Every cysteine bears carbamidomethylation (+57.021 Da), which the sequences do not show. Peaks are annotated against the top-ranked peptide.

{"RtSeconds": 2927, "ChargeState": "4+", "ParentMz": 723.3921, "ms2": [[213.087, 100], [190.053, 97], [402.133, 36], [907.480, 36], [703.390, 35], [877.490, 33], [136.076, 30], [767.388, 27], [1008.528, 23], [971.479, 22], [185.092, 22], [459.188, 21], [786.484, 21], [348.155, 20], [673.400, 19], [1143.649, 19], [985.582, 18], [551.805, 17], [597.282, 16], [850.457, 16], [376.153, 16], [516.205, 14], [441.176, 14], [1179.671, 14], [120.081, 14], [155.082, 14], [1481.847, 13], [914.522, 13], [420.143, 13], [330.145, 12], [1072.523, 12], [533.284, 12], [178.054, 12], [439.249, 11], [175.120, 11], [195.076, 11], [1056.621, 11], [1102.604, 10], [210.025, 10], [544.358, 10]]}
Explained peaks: y4 = 544.358, y5 = 673.400, y6 = 786.484, y8 = 985.582, y9 = 1056.621, y10 = 1143.649, y14 = 1481.847, y22^2 = 1179.671, b1 = 190.053, b3 = 420.143, b3-H2O = 402.133
Proposed peptides: {"(ac)-M(ox)ETLPGLLQRPDPGALSAAQLEQLRK": "fairly high"}
Monoisotopic mass: 2889.5382 Da; Error: +0.4 ppm; Share of listed intensity explained: 31%; Cleavages seen: 10 of 25; Protein match: RIIa domain-containing protein 1 (RIIAD1, A6NNX1); Location: 1-26; Neutral mass: 2889.539 Da; Order not fixed by the main ion series: E2-T3, P5-D12, P13-L16, A19-Q20, Q23-K26

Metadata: Taxonomy: Homo sapiens. The sample: material: ejaculated spermatozoa. The proteins were cleaved with trypsin. Acquired with HCD fragmentation.